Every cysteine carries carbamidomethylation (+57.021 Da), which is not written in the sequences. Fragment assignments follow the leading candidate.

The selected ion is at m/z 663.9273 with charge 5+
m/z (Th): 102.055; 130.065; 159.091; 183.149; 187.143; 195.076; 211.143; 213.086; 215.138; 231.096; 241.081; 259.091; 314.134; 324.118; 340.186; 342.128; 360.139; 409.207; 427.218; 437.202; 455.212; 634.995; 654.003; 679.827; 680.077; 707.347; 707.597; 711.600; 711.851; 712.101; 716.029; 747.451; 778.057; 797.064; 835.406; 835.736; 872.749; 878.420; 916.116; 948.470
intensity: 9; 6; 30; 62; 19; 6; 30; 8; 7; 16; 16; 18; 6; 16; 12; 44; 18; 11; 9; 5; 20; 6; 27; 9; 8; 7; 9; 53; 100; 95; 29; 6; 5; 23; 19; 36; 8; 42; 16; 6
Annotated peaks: 747.45 = y6 | 635.00 = y17(3+) | 654.00 = y18(3+) | 716.03 = y19(3+) | 778.06 = y20(3+) | 797.06 = y21(3+) | 835.41 = y22(3+) | 878.42 = y23(3+) | 916.12 = y24(3+) | 948.47 = y25(3+) | 259.09 = b2 | 360.14 = b3 | 241.08 = b2-H2O | 342.13 = b3-H2O | 455.21 = b4-H2O | 102.06 = a1 | 231.10 = a2 | 183.15 = internal LP-CO | 187.14 = internal TL-CO | 211.14 = internal LP | 215.14 = internal TL | 340.19 = internal PLE | 159.09 = Imm-W | 835.74 = y22(3+) 13C
Putative IDs:
  EETLPLEDGWWGPGTRSAAREDDSIRPFK (prob. 90%)
Molecular formula: C146H219N41O48
Mass error: +1.4 ppm
Intensity explained: 59%
From protein: Epoxide hydrolase 1 (EPHX1, P07099)
Location: 24-52
Protein's organism: Homo sapiens
Observed mass: 3314.600 Da

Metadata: Origin (species): Homo sapiens. The sample: method: Q Exactive, LC-MS/MS. The peptides result from digestion with trypsin. The fragmentation method was HCD.